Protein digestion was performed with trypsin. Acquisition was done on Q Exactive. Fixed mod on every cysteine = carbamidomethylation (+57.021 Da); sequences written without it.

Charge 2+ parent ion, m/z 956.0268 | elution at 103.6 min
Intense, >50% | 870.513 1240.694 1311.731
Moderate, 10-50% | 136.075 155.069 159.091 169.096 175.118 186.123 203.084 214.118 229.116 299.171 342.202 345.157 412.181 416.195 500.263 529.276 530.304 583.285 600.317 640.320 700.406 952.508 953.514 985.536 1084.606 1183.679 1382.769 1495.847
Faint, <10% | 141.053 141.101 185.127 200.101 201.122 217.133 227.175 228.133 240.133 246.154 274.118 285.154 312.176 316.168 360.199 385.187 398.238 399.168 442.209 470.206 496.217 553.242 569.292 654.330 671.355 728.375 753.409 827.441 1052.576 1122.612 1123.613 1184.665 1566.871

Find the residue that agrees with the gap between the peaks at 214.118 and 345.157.
The match is methionine (M): gap 131.039, residue mass 131.040.

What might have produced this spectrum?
{"NVMALAAGVVDGLGLGLNAR": "99%"}

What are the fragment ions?
175.12 = y1+ +R, 246.15 = y2+ +A, 360.20 = y3+ +N, 530.30 = y5+ +GL, 700.41 = y7+ +GL, 870.51 = y9+ +GL, 985.54 = y10+ +D, 1084.61 = y11+ +V, 1183.68 = y12+ +V, 1240.69 = y13+ +G, 1311.73 = y14+ +A, 1382.77 = y15+ +A, 1495.85 = y16+ +L, 1566.87 = y17+ +A, 214.12 = b2+ +NV, 345.16 = b3+ +M, 416.20 = b4+ +A, 529.28 = b5+ +L, 600.32 = b6+ +A, 671.36 = b7+ +A, 728.38 = b8+ +G, 827.44 = b9+ +V, 399.17 = b4-NH3+, 583.29 = b6-NH3+, 654.33 = b7-NH3+, 186.12 = a2+, 185.13 = int AL, 200.10 = int AAG, 203.08 = int MA, 228.13 = int LN, 285.15 = int GLN, 299.17 = int LNA, 316.17 = int MAL, 398.24 = int LGLN

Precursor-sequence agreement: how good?
From the calculated m/z, 956.0277, an error of -0.9 ppm follows.